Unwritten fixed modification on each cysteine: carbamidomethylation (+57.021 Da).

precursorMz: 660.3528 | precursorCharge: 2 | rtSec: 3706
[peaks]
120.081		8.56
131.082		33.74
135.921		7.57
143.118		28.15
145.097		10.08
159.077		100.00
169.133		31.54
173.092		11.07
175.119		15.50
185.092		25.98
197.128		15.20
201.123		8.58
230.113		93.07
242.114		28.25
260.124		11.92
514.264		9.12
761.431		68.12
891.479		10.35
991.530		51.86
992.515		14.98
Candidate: SAAVTEPSLAFAR (0.85)
Modified residues: none
Formula: C58H94N16O19
Calculated mass: 1318.6881 Da
Precursor error: +2.2 ppm
Backbone bonds with an ion: 5 of 12
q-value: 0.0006
Neutral mass: 1318.691 Da
Ions assigned: 120.081 -> Imm-F, 131.082 -> a2, 159.077 -> b2, 175.119 -> y1, 185.092 -> int. PS, 201.123 -> int. VT, 230.113 -> b3, 761.431 -> y7, 991.530 -> y9

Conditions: The sample was obtained from Microbacterium sp. LEw-1055. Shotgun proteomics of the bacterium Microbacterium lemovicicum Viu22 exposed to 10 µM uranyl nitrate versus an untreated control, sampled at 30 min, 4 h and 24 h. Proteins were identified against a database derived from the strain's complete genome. Sample details: strain: Viu22. Protease: trypsin. Mass spectrometer used: Q Exactive HF.